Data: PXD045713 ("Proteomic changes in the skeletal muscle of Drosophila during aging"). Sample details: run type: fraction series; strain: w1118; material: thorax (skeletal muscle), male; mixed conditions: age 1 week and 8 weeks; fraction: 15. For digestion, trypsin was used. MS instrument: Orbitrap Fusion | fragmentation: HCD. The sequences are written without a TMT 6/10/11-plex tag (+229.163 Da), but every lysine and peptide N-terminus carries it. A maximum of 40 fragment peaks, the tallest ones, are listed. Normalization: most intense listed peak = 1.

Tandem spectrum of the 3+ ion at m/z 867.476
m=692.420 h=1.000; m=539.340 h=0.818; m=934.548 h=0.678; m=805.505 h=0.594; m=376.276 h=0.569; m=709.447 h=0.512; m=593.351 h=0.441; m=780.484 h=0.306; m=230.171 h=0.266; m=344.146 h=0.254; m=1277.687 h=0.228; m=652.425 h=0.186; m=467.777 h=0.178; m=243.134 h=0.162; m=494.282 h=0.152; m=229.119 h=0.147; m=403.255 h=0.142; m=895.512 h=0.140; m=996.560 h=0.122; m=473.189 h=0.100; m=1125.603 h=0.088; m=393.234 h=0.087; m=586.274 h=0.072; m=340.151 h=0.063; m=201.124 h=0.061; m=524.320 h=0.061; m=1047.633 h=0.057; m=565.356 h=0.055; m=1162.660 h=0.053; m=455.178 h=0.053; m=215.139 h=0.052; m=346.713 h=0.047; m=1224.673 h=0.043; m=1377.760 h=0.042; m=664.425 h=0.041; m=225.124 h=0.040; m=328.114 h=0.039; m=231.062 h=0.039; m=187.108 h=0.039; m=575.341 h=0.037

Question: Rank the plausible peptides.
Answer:
1. YTVVLELDDVVETDAGLYK - 99%

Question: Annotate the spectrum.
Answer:
201.12 → TV internal
215.14 → LE-CO internal
225.12 → LE-H2O internal
229.12 → LD internal
230.17 → tag ion
231.06 → DD internal
243.13 → LE internal
344.15 → LDD internal
346.71 → y4-NH3(2+)
376.28 → y1
393.23 → b1
473.19 → ELDD internal
494.28 → b2
539.34 → y2
565.36 → a3
575.34 → b3-H2O
593.35 → b3
652.43 → y3
664.43 → a4
692.42 → b4
709.45 → y4
780.48 → y5
805.51 → b5
895.51 → y6
934.55 → b6
996.56 → y7
1047.63 → b7
1125.60 → y8
1162.66 → b8
1224.67 → y9
1277.69 → b9

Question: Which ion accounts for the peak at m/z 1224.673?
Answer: It is y9 at m/z 1224.673: the last 9 residues (VETDAGLYK), charge 1+.

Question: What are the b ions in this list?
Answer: b1, b2, b3, b4, b5, b6, b7, b8 and b9.

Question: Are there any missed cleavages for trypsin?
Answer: None.

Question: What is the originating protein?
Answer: Bent, isoform F (bt, D1YSG0), residues 67 to 85; the same sequence is also encoded elsewhere (other genes: 4).